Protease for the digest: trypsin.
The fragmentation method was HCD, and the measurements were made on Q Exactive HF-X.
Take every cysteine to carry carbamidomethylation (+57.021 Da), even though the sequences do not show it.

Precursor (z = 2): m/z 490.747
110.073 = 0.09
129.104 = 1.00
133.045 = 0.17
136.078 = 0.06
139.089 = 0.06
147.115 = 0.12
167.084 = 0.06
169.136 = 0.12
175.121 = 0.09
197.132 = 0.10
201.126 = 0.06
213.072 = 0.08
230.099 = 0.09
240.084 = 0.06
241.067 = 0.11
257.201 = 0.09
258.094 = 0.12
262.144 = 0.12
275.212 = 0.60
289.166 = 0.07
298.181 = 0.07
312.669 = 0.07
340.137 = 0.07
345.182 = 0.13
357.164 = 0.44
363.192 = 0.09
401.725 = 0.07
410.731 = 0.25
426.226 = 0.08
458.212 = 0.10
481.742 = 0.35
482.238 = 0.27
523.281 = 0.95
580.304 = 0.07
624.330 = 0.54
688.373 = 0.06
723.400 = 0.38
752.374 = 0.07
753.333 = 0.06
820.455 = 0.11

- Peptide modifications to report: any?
  No modifications to list.

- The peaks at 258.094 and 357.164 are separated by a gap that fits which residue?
  Observed difference: 99.070. Matching residue: valine (V). Residue mass: 99.068.

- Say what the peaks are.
  y1 175.121
y2 289.166
y3 426.226
y4 523.281
y4²⁺ 262.144
y5 624.330
y5²⁺ 312.669
y6 723.400
y7 820.455
y7²⁺ 410.731
b2 258.094
b3 357.164
b4 458.212
y7-H2O²⁺ 401.725
b2-H2O 240.084
a1 133.045
a2 230.099
precursor-H2O²⁺ 481.742
precursor-NH3²⁺ 482.238
internal-PV-CO 169.136
internal-PV 197.132
internal-VT 201.126
internal-PVT 298.181
H immonium 110.073

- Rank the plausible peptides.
  CPVTPHNR
Estimated confidence: 99%

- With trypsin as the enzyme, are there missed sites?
  None present.

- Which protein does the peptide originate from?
  Oleate hydratase (MX635_06600, A0AAW8R8S3, Carnobacterium divergens), residues 544 to 551; number of other genes with the same peptide: 1.

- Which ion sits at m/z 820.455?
  m/z 820.455 is due to y7, that is, the last 7 residues (PVTPHNR), charge 1+.